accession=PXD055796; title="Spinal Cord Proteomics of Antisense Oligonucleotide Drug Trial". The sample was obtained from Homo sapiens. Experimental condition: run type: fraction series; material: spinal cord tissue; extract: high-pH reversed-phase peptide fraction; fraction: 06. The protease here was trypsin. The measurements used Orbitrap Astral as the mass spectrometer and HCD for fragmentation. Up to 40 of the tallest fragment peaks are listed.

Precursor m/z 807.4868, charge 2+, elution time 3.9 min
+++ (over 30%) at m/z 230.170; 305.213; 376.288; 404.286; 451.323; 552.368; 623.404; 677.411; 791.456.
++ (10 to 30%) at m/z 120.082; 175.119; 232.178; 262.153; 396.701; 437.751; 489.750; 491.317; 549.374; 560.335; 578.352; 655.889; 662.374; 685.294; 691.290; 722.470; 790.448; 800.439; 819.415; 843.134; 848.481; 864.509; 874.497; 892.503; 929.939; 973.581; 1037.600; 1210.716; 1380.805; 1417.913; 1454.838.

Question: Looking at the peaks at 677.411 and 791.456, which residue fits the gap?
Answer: The peaks are 114.045 apart, matching asparagine (N) with residue mass 114.043.

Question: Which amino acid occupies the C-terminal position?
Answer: K, that is, lysine.

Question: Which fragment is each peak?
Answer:
- 451.323: y1
- 552.368: y2
- 623.404: y3
- 722.470: y4
- 1210.716: y9
- 404.286: b1
- 491.317: b2
- 578.352: b3
- 677.411: b4
- 791.456: b5
- 892.503: b6
- 560.335: b3-H2O
- 874.497: b6-H2O
- 973.581: b7-H2O
- 376.288: a1
- 864.509: a6
- 305.213: whole tag

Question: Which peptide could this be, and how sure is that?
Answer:
1. [+304.2071]-VSSVNTVATK[+304.2071] 99%

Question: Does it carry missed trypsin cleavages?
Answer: Missed cleavages: none.

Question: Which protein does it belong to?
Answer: Gamma-synuclein (SNCG, O76070), residues 71 to 80.

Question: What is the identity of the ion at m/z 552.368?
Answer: The peak at m/z 552.368 is the ion y2, which here means the last 2 residues (TK), charge 1+.